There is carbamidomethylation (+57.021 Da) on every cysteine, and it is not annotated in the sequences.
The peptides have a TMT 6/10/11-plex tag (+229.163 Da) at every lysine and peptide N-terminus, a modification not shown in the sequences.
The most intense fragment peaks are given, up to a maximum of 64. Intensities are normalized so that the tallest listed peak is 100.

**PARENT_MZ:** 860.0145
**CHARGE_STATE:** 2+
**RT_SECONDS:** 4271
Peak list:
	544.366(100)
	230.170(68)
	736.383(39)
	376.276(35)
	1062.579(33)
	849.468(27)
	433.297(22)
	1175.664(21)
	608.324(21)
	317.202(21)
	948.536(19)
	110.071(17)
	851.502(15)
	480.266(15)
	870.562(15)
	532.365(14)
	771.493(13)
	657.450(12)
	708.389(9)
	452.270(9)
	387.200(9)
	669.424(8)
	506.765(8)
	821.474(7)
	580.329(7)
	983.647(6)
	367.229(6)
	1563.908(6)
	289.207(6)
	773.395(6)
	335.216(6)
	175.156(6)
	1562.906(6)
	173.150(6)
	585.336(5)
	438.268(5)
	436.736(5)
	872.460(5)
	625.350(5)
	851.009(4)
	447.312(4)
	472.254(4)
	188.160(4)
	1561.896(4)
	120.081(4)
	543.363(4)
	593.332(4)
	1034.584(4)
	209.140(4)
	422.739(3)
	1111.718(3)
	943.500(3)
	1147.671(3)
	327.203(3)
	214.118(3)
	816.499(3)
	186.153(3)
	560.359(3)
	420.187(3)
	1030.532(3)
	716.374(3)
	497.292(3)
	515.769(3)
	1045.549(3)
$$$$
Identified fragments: 214.118 [int(VN)], 230.170 [cleaved tag], 289.207 [a1], 317.202 [b1], 327.203 [int(IVN)], 376.276 [y1], 420.187 [int(YQQ)], 447.312 [y2], 452.270 [a2], 480.266 [b2], 544.366 [y3], 580.329 [a3], 608.324 [b3], 657.450 [y4], 708.389 [a4], 736.383 [b4], 771.493 [y5], 821.474 [a5], 849.468 [b5], 851.009 [precursor-H2O++], 851.502 [precursor-NH3++], 870.562 [y6], 948.536 [b6], 983.647 [y7], 1034.584 [a7], 1045.549 [b7-NH3], 1062.579 [b7], 1147.671 [a8], 1175.664 [b8]
Best match: SYQQIVNIPAK (prob. 99%)
Precursor error: +0.7 ppm; Intensity explained: 72%; Bonds covered: 10 of 10; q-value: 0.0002; Protein's organism: Canis lupus; Measured neutral mass: 1718.014 Da; Order not fixed by the main ion series: none
Looks chimeric with: HAFMGVASVESASGEAFHVGK, 3+, precursor 859.45. Ions: 433.297 [y2], 438.268 [b2], 532.365 [y3], 585.336 [b3], 669.424 [y4], 716.374 [b4], 773.395 [b5], 816.499 [y5], 872.460 [b6], 943.500 [b7], 1030.532 [b8]

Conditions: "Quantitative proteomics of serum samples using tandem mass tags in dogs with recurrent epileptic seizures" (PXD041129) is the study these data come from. Sample origin: Canis lupus. Proteolytic enzyme: trypsin. Instrument of acquisition: Q Exactive.